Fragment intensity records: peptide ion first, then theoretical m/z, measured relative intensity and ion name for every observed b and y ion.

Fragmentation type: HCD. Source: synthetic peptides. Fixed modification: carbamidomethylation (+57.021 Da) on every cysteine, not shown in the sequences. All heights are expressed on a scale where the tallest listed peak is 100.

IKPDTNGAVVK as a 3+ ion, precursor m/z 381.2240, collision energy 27
Mz 147.113; i 100; label y1 / Mz 242.186; i 17; label b2 / Mz 246.181; i 94; label y2 / Mz 345.250; i 50; label y3 / Mz 416.287; i 15; label y4 / Mz 450.743; i 26; label y9++ / Mz 473.308; i 84; label y5 / Mz 514.790; i 40; label y10++
Mz 587.351; i 25; label y6 / Mz 688.399; i 15; label y7 / Mz 803.426; i 18; label y8 / Mz 900.479; i 17; label y9

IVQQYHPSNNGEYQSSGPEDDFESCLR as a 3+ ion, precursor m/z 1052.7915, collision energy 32
Mz 175.119; i 24; label y1 / Mz 213.160; i 21; label b2 / Mz 448.234; i 27; label y3 / Mz 535.266; i 42; label y4 / Mz 632.340; i 22; label b5 / Mz 634.267; i 56; label y10++ / Mz 662.777; i 21; label y11++ / Mz 664.308; i 31; label y5
Mz 769.399; i 43; label b6 / Mz 811.377; i 70; label y6 / Mz 926.404; i 60; label y7 / Mz 1041.431; i 59; label y8 / Mz 1181.570; i 19; label b10 / Mz 1267.526; i 100; label y10 / Mz 1324.547; i 87; label y11 / Mz 1367.634; i 39; label b12
Mz 1411.579; i 64; label y12 / Mz 1498.611; i 65; label y13 / Mz 1530.697; i 36; label b13

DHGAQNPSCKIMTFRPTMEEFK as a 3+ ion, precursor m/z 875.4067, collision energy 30
Mz 147.113; i 32; label y1 / Mz 253.093; i 100; label b2 / Mz 294.181; i 41; label y2 / Mz 310.115; i 29; label b3 / Mz 381.152; i 27; label b4 / Mz 423.224; i 7; label y3 / Mz 509.210; i 19; label b5 / Mz 604.777; i 3; label b11++
Mz 623.253; i 25; label b6 / Mz 708.836; i 3; label y11++ / Mz 829.426; i 6; label y13++ / Mz 872.406; i 5; label b15++ / Mz 881.407; i 8; label y7 / Mz 909.441; i 4; label y14++ / Mz 952.957; i 4; label y15++ / Mz 1001.483; i 50; label y16++
Mz 1037.508; i 4; label y8 / Mz 1058.505; i 23; label y17++ / Mz 1101.498; i 10; label b19++ / Mz 1122.534; i 14; label y18++ / Mz 1158.053; i 15; label y19++ / Mz 1166.019; i 21; label b20++ / Mz 1184.577; i 5; label y9 / Mz 1186.563; i 45; label y20++
Mz 1239.554; i 4; label b21++ / Mz 1285.625; i 6; label y10 / Mz 1416.665; i 4; label y11

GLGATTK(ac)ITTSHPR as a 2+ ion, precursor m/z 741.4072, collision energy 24
Mz 228.134; i 19; label b3 / Mz 272.172; i 68; label y2 / Mz 299.171; i 6; label b4 / Mz 400.219; i 8; label b5 / Mz 409.231; i 31; label y3 / Mz 496.263; i 27; label y4 / Mz 541.801; i 9; label y9++ / Mz 592.325; i 56; label y10++
Mz 597.310; i 25; label y5 / Mz 627.844; i 24; label y11++ / Mz 656.354; i 88; label y12++ / Mz 671.372; i 23; label b7 / Mz 698.358; i 100; label y6 / Mz 712.896; i 5; label y13++ / Mz 784.456; i 18; label b8 / Mz 811.442; i 80; label y7
Mz 885.504; i 6; label b9 / Mz 981.548; i 40; label y8 / Mz 1073.584; i 7; label b11 / Mz 1082.595; i 57; label y9 / Mz 1183.643; i 40; label y10 / Mz 1210.643; i 47; label b12

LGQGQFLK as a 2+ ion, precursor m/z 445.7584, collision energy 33
Mz 147.113; i 29; label y1 / Mz 171.113; i 21; label b2 / Mz 260.197; i 21; label y2 / Mz 299.171; i 4; label b3 / Mz 356.193; i 2; label b4 / Mz 389.216; i 2; label y7++ / Mz 407.265; i 27; label y3 / Mz 484.251; i 1; label b5
Mz 535.324; i 5; label y4 / Mz 592.345; i 52; label y5 / Mz 631.320; i 5; label b6 / Mz 720.404; i 17; label y6 / Mz 777.425; i 100; label y7

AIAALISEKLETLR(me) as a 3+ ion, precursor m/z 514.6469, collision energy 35
Mz 185.128; i 50; label b2 / Mz 189.135; i 14; label y1 / Mz 256.166; i 72; label b3 / Mz 302.219; i 2; label y2 / Mz 327.203; i 3; label b4 / Mz 387.248; i 15; label y6++ / Mz 403.266; i 11; label y3 / Mz 495.285; i 31; label y8++
Mz 532.309; i 21; label y4 / Mz 551.827; i 24; label y9++ / Mz 608.369; i 15; label y10++ / Mz 643.888; i 15; label y11++ / Mz 645.393; i 44; label y5 / Mz 679.406; i 37; label y12++ / Mz 773.488; i 33; label y6 / Mz 902.531; i 22; label y7
Mz 989.563; i 100; label y8 / Mz 1102.647; i 27; label y9 / Mz 1215.731; i 3; label y10

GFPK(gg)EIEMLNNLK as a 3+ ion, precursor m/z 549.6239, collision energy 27
Mz 147.113; i 4; label y1 / Mz 205.097; i 8; label b2 / Mz 260.197; i 2; label y2 / Mz 301.187; i 2; label y5++ / Mz 366.707; i 4; label y6++ / Mz 374.240; i 2; label y3 / Mz 488.283; i 10; label y4 / Mz 601.367; i 13; label y5
Mz 721.887; i 100; label y11++ / Mz 732.407; i 18; label y6 / Mz 786.414; i 2; label b6 / Mz 861.450; i 8; label y7 / Mz 915.457; i 3; label b7 / Mz 974.534; i 2; label y8 / Mz 1103.577; i 3; label y9